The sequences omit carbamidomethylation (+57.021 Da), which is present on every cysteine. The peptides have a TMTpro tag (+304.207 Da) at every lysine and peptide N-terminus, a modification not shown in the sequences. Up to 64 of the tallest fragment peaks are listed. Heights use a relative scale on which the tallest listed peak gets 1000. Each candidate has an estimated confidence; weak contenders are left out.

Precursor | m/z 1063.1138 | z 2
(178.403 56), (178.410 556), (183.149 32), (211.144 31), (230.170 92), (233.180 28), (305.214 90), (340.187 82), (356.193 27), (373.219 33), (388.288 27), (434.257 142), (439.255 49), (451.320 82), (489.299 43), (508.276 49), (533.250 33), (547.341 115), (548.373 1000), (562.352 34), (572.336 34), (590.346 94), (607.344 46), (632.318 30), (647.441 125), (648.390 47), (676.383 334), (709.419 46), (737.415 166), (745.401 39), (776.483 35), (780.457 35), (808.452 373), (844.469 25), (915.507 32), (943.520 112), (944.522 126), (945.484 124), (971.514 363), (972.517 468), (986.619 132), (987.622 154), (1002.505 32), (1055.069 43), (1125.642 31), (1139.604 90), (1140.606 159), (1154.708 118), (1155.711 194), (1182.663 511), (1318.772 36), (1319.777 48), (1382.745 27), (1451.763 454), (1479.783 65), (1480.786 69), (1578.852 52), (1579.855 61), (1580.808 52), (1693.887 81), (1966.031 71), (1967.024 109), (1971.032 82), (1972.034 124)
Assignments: 451.320 y1 +K; 548.373 y2 +P; 647.441 y3 +V; 776.483 y4 +E; 986.619 y6 +PL; 1154.708 y8 +PA; 489.299 b2 +PS; 590.346 b3 +T; 737.415 b4 +F; 808.452 b5 +A; 971.514 b6 +Y; 1139.604 b8 +PA; 572.336 b3-H2O; 562.352 a3; 709.419 a4; 780.457 a5; 943.520 a6; 340.187 internal PLE; 439.255 internal PLEV; 508.276 internal PAPLE; 607.344 internal PAPLEV; 305.214 whole tag; 944.522 a6 M+1; 987.622 y6 M+1
Match: PSTFAYPAPLEVPK (prob. 0.99)
Chemical formula: C89[13C]14H159N17[15N]4O26
Theoretical neutral mass: 2124.2116 Da
Mass error: +0.7 ppm
Share of listed intensity explained: 43%
Bond coverage: 10 of 13
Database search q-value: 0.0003
Source protein: 26S proteasome non-ATPase regulatory subunit 1 (PSMD1, Q99460)
Protein positions: 808-821
Protein's organism: Homo sapiens
Neutral mass: 2124.213 Da

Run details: Taxon: Homo sapiens. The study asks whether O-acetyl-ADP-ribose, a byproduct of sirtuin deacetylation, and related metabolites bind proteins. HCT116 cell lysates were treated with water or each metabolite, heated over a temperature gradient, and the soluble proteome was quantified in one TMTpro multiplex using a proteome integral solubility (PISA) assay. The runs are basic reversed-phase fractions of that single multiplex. Conditions of this sample: strain: HCT116; material: cell lysate; extract: soluble fraction after 48-58 °C heat gradient; multiplexed treatments: water control, O-acetyl-ADP-ribose, ADP-ribose, nicotinamide, NAD, AMP (1 mM each). Digestion of the proteins employed trypsin. Instrument: Orbitrap Fusion Lumos; fragmentation: HCD.